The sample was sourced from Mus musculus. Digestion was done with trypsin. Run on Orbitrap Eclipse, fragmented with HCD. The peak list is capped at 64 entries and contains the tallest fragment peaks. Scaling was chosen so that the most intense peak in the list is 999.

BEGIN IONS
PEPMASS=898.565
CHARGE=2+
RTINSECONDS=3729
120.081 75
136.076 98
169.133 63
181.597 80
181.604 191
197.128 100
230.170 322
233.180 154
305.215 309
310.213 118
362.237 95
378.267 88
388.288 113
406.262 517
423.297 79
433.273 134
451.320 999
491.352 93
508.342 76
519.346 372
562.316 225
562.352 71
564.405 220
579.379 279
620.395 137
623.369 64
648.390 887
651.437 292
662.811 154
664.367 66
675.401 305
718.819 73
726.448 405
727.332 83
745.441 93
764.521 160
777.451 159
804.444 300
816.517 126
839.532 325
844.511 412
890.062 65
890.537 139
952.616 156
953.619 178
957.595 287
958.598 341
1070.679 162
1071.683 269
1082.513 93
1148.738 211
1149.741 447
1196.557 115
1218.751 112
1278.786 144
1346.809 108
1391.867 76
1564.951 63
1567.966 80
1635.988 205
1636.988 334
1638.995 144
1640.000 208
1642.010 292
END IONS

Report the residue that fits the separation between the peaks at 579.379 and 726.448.
The difference is 147.069, which corresponds to phenylalanine (F), residue mass 147.068.

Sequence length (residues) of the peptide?
Residue count: 10.

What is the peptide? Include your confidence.
[TMTpro]-TIEPVILFQK[TMTpro]
Confidence: near certain, 99%

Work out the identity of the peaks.
y1+ at 451.320; y2+ at 579.379; y3+ at 726.448; y4+ at 839.532; y5+ at 952.616; y7+ at 1148.738; b1+ at 406.262; b2+ at 519.346; b3+ at 648.390; b4+ at 745.441; b5+ at 844.511; b6+ at 957.595; b7+ at 1070.679; y2-NH3+ at 562.352; a1+ at 378.267; a2+ at 491.352; a3+ at 620.395; a5+ at 816.517; internal PV-CO at 169.133; internal PV at 197.128; internal PVI at 310.213; internal PVIL at 423.297; F immonium at 120.081; whole tag at 305.215; y5+ 13C at 953.619; b6+ 13C at 958.598

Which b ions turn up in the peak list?
b1, b2, b3, b4, b5, b6 and b7.